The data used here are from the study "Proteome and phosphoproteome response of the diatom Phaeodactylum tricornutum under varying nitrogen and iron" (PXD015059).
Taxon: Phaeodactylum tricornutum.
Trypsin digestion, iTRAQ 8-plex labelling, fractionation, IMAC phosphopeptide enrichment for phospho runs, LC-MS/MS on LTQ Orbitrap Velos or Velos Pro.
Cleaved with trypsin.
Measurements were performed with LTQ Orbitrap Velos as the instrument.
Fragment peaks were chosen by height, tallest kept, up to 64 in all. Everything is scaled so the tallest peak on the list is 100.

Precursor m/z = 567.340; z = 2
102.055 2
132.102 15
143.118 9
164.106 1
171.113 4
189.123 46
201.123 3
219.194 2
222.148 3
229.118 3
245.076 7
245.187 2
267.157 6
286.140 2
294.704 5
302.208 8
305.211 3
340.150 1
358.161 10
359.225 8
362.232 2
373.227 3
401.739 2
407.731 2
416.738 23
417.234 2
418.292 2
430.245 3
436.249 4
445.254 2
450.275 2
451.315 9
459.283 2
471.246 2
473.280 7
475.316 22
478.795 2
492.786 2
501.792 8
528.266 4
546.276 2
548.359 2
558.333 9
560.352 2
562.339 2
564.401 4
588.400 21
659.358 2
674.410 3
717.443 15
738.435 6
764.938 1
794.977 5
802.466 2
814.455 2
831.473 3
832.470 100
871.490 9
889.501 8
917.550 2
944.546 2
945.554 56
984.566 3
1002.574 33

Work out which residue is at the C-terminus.
L/I (leucine or isoleucine).

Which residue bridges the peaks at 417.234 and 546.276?
The gap comes to 129.042. The residue that fits is glutamate (E), residue mass 129.043.

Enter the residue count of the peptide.
Number of residues: 8.

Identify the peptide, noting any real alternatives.
(itraq8)-GILEN(deam)LGL, 0.99

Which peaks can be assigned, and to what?
m/z 102.055: immonium E
m/z 132.102: y1
m/z 171.113: y2-H2O
m/z 189.123: y2
m/z 201.123: internal N(deam)L-CO
m/z 229.118: internal N(deam)L
m/z 245.076: internal EN(deam)
m/z 286.140: internal N(deam)LG
m/z 302.208: y3
m/z 305.211: tag ion
m/z 340.150: internal LEN(deam)-H2O
m/z 358.161: internal LEN(deam)
m/z 362.232: b1
m/z 417.234: y4
m/z 471.246: internal ILEN(deam)
m/z 475.316: b2
m/z 528.266: y5-H2O
m/z 546.276: y5
m/z 558.333: precursor-H2O(2+)
m/z 588.400: b3
m/z 659.358: y6
m/z 717.443: b4
m/z 814.455: b5-H2O
m/z 832.470: b5
m/z 945.554: b6
m/z 984.566: b7-H2O
m/z 1002.574: b7

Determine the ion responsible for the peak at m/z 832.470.
m/z 832.470: b5, the first 5 residues (GILEN), charge 1+.

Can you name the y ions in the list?
y1, y2, y3, y4, y5 and y6.